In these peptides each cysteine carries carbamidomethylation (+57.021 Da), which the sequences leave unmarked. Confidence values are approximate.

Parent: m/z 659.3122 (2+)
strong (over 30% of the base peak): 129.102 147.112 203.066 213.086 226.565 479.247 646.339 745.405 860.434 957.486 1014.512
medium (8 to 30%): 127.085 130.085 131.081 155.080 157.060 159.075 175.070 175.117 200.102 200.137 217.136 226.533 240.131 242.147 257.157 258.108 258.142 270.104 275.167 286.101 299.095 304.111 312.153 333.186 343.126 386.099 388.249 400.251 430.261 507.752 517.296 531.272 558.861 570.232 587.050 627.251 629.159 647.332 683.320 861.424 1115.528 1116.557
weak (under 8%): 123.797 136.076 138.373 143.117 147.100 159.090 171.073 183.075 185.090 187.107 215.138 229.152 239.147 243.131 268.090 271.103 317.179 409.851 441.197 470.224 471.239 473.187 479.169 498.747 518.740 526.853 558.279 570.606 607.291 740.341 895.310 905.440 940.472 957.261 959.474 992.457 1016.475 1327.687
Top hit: SDTGPDVEEIQK 0.99
Precursor mass error: +0.2 ppm | Taxon: Fervidobacterium pennivorans | Observed mass: 1316.610 Da
Annotation: 479.25 (y8^2), 957.49 (y8), 1014.51 (y9), 203.07 (b2), 646.34 (y5), 129.10 (y1-18), 860.43 (y7), 147.11 (y1), 745.41 (y6), 213.09 (internal PD), 343.13 (b4-18), 517.30 (y4), 175.07 (a2), 258.14 (y2-17), 275.17 (y2), 388.25 (y3), 159.08 (internal TG), 130.09 (y1-17), 127.09 (internal GP-28), 286.10 (b3-18), 304.11 (b3), 683.32 (internal PDVEEI), 155.08 (internal GP), 242.15 (internal IQ), 312.15 (internal PDV), 507.75 (y9^2), 131.08 (internal TG-28), 471.24 (internal VEEI), 558.28 (y10^2), 473.19 (internal DVEE), 498.75 (y9-18^2), 215.14 (internal EI-28), 243.13 (internal EI), 441.20 (internal PDVE), 185.09 (internal PD-28)

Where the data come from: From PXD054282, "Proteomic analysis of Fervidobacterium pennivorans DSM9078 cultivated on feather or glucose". The specimen is from Fervidobacterium pennivorans DSM 9078. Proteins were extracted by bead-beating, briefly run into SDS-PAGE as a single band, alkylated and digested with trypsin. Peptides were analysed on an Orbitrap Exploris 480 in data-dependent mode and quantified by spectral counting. Sample details: strain: DSM 9078; genome: CP003260. The proteins were cleaved with trypsin. Data were collected on Orbitrap Exploris 480.